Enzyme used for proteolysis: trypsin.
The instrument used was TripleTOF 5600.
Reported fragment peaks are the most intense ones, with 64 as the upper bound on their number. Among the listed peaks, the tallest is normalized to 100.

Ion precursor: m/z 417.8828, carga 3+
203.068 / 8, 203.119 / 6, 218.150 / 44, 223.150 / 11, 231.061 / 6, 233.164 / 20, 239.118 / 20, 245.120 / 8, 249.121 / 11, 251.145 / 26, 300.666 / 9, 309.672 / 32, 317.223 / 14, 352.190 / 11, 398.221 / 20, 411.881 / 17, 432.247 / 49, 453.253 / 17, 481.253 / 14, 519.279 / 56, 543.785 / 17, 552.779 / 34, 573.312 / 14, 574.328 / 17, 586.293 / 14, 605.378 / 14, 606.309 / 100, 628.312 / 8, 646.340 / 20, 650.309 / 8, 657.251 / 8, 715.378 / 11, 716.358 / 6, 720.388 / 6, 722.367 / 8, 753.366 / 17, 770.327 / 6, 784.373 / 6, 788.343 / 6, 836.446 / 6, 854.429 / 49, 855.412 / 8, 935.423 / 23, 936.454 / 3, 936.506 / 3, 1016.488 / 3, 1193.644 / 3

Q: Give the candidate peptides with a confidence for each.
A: FLHTFSSDVAK
Estimated confidence: near certain, 99%

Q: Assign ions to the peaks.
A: 218.150 (y2); 317.223 (y3); 432.247 (y4); 519.279 (y5); 606.309 (y6); 753.366 (y7); 854.429 (y8); 552.779 (y10^2+); 398.221 (b3); 646.340 (b5); 935.423 (b8); 543.785 (y10-18^2+); 481.253 (b4-18); 1016.488 (b9-18); 233.164 (a2); 411.881 (prec-18^3+); 203.068 (SD internal)